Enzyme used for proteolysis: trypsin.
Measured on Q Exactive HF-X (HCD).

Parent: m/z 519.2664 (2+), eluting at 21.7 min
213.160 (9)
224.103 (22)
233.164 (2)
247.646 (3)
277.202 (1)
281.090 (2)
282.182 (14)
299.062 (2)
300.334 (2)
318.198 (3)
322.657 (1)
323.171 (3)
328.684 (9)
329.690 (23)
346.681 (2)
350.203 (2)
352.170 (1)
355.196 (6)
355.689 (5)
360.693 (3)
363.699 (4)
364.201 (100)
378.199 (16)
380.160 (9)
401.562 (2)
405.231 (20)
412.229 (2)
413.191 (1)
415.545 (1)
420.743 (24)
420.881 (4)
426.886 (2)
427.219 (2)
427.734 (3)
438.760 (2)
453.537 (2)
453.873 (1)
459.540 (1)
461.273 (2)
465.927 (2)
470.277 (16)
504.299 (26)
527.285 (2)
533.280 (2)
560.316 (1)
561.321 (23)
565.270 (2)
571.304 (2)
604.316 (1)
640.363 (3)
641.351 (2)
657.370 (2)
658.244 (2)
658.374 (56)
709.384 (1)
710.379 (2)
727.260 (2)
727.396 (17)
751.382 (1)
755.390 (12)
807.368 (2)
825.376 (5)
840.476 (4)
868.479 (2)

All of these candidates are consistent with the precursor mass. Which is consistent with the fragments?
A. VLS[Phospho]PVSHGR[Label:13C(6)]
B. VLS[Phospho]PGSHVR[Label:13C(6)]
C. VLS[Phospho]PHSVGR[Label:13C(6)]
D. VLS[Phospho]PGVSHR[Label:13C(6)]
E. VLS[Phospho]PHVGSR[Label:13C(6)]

VLS[Phospho]PGVSHR[Label:13C(6)], candidate D. How many b and y ions does each candidate match? 7 for A, 8 for B, 7 for C, 10 for D and 7 for E.

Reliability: confident
Peaks accounted for: 318.198 (y2); 405.231 (y3); 504.299 (y4); 561.321 (y5); 658.374 (y6); 329.690 (y6(2+)); 825.376 (y7); 413.191 (y7(2+)); 213.160 (b2); 380.160 (b3); 640.363 (y6-H2O); 641.351 (y6-NH3); 727.396 (y7-H3PO4); 807.368 (y7-H2O); 364.201 (y7-H3PO4(2+)); 840.476 (y8-H3PO4); 420.743 (y8-H3PO4(2+)); 282.182 (b3-H3PO4); 470.277 (precursor-H3PO4(2+)); 281.090 (int LS[Phospho])